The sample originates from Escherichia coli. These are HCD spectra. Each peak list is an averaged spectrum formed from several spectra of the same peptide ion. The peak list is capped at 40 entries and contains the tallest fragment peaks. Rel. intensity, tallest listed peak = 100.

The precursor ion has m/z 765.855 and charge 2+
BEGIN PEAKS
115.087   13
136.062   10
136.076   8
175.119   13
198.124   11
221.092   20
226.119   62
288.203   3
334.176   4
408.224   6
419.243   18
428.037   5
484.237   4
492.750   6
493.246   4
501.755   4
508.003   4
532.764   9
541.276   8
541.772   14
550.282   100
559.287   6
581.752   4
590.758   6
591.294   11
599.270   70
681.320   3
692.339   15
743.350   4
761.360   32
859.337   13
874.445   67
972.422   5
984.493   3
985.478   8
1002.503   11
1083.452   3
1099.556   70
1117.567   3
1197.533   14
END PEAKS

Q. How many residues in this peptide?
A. Its length is 13 residues.

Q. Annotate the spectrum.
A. 175.119 = y1 +R, 288.203 = y2 +L, 419.243 = y3 +M, 591.294 = y5 +GD, 692.339 = y6 +T, 859.337 = y7 +S[Phospho], 972.422 = y8 +I, 1197.533 = y10 +PQ, 599.270 = y10²⁺, 221.092 = b2 +YG, 334.176 = b3 +I, 559.287 = b5 +PQ, 761.360 = y7-H3PO4, 874.445 = y8-H3PO4, 1002.503 = y9-H3PO4, 1083.452 = y9-NH3, 501.755 = y9-H3PO4²⁺, 1099.556 = y10-H3PO4, 550.282 = y10-H3PO4²⁺, 590.758 = y10-NH3²⁺, 541.276 = b5-H2O, 198.124 = int. PQ-CO, 226.119 = int. PQ, 136.076 = imm Y

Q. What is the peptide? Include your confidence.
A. YGIPQIS[Phospho]TGDMLR, 0.98

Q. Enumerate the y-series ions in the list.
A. y1, y2, y3, y5, y6, y7, y8 and y10.

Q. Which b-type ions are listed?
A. b2, b3 and b5.

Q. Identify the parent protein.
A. Adenylate kinase (adk, P69441), residues 24 to 36.

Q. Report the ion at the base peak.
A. Identity of m/z 550.282: y10-H3PO4²⁺ - the last 10 residues (PQISTGDMLR), charge 2+ after loss of phosphoric acid.